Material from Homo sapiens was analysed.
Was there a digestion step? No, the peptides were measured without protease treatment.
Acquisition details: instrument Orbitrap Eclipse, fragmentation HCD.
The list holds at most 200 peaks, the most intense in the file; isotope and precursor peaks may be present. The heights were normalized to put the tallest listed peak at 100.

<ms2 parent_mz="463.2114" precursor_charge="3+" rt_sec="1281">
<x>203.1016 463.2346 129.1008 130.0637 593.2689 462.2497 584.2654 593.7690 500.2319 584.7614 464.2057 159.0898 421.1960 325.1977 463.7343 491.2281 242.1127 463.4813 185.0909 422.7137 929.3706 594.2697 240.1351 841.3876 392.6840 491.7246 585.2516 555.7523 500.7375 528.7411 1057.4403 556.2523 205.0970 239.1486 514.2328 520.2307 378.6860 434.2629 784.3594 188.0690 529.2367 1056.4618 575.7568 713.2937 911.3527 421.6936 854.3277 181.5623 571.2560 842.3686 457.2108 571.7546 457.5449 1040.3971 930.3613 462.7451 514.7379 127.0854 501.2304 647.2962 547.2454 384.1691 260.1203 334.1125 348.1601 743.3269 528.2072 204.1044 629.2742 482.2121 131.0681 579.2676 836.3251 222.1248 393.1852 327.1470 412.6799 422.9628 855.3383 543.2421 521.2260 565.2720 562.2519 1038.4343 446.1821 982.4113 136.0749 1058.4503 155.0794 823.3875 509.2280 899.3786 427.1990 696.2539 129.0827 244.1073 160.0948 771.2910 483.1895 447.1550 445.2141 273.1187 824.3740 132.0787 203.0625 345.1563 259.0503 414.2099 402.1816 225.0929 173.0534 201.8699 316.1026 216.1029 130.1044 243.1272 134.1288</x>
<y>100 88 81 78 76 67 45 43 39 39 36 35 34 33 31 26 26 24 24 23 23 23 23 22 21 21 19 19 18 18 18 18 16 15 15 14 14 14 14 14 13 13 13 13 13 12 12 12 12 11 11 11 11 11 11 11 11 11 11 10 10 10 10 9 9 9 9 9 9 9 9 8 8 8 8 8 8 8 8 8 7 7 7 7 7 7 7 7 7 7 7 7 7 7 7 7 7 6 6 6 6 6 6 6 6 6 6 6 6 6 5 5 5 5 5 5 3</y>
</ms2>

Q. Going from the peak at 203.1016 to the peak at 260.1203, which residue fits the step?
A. Gap of 57.0187 observed, consistent with residue mass 57.0215 for glycine (G).

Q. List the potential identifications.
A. KQSESSHGWTGPS
Posterior probability: 0.99

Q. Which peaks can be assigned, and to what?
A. 129.0827 is b2^2+, 159.0898 is immonium W, 160.0948 is immonium W 13C, 185.0909 is y2-18, 203.1016 is y2, 204.1044 is y2 13C, 239.1486 is b2-18, 240.1351 is b2-17, 242.1127 is y3-18, 260.1203 is y3, 327.1470 is int(GWT-18), 345.1563 is int(GWT), 384.1691 is b7-17^2+, 392.6840 is b7^2+, 393.1852 is b7^2+ 13C, 412.6799 is b8-17^2+, 421.1960 is b8^2+, 421.6936 is b8^2+ 13C, 457.2108 is precursor-18^3+, 457.5449 is precursor-18^3+ 13C, 482.2121 is int(HGWT), 514.2328 is b9^2+, 514.7379 is b9^2+ 13C, 543.2421 is b5-17, 547.2454 is y5, 555.7523 is b10-18^2+, 556.2523 is b10-18^2+ 13C, 584.2654 is b11-18^2+, 584.7614 is b11-18^2+ 13C, 593.2689 is b11^2+, 593.7690 is b11^2+ 13C, 594.2697 is b11^2+ 13C2, 647.2962 is b6, 784.3594 is b7, 841.3876 is b8

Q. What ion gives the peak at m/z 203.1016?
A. The peak at m/z 203.1016 is y2: the last 2 residues (PS), charge 1+.

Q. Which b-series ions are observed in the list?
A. b2, b6, b7, b8, b9 and b11.

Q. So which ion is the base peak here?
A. m/z 203.1016 = y2; the last 2 residues (PS), charge 1+.